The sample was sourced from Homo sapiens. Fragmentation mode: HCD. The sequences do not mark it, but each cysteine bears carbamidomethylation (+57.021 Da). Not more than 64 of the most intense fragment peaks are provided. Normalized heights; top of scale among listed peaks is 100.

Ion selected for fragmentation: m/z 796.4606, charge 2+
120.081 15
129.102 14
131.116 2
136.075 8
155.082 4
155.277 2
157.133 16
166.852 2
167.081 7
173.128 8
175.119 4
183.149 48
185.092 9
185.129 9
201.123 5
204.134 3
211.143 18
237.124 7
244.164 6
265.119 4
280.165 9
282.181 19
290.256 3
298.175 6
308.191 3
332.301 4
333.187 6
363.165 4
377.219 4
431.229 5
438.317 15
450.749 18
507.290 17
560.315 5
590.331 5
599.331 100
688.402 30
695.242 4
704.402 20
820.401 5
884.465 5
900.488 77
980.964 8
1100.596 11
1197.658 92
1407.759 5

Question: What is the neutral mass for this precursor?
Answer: That works out to 1590.907 Da: (m/z − 1.00728) × 2.

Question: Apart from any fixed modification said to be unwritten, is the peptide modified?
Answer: None to report.

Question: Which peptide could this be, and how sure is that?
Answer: AIPIPSLPDKQVTGR (confidence 99%)

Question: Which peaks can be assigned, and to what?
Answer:
157.133 → a(2)
167.081 → internal PS-H2O
173.128 → internal SL-CO
175.119 → y(1)
183.149 → internal IP-CO
185.092 → internal PS
185.129 → b(2)
201.123 → internal SL
211.143 → internal IP
280.165 → internal IPS-H2O
282.181 → b(3)
298.175 → internal IPS
333.187 → y(3)
450.749 → y(8)^2+
507.290 → y(9)^2+
560.315 → y(5)
590.331 → y(11)-H2O^2+
599.331 → y(11)^2+
704.402 → y(13)^2+
900.488 → y(8)
1100.596 → y(10)
1197.658 → y(11)

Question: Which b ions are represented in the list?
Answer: b2 and b3.

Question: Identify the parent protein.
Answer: Sorting nexin-9 (SNX9, Q9Y5X1), residues 304 to 318.

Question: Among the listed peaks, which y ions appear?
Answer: y1, y3, y5, y8, y9, y10, y11 and y13.

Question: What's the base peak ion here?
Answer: That peak, m/z 599.331, is y(11)^2+: the last 11 residues (PSLPDKQVTGR), charge 2+.